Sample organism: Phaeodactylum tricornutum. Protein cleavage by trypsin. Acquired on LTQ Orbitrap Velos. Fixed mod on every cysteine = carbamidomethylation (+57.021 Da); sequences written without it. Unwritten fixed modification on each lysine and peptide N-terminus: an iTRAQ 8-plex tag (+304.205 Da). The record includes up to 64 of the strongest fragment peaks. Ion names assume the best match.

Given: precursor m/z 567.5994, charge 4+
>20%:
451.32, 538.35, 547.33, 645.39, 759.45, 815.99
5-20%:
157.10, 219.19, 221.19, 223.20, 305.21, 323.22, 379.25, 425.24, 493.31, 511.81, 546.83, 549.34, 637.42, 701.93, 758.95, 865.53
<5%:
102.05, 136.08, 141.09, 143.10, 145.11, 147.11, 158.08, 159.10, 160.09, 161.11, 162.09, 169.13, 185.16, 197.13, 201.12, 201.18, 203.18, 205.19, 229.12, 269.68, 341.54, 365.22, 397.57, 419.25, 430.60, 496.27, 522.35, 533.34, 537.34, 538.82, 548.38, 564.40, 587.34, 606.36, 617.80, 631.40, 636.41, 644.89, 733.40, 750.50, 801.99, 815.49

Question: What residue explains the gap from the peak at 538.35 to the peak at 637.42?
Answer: It works out to 99.07, which fits valine (V) (residue mass 99.07).

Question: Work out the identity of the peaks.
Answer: [(759.45, "b10++"), (547.33, "b6++"), (538.35, "y2"), (815.99, "b11++"), (645.39, "b8++"), (451.32, "y1"), (637.42, "y3"), (425.24, "int. PVID"), (701.93, "b9++"), (511.81, "b5++"), (865.53, "y5"), (169.13, "int. PV-CO"), (229.12, "int. ID"), (269.68, "y2++"), (750.50, "y4"), (201.12, "int. ID-CO"), (197.13, "int. PV"), (419.25, "b1"), (538.82, "b6-NH3++"), (587.34, "b7-NH3++")]

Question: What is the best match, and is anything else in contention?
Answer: NGGGKAPVIDLVSK
Chance of being right: 0.99

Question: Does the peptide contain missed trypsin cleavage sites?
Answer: The count is 1, after K5.

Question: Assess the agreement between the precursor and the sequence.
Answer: The theoretical m/z is 567.6017, which gives an error of -4.1 ppm.

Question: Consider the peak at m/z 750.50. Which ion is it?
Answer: The peak at m/z 750.50 is assigned to y4, which represents the last 4 residues (LVSK), charge 1+.

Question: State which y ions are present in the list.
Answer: y1, y2, y3, y4 and y5.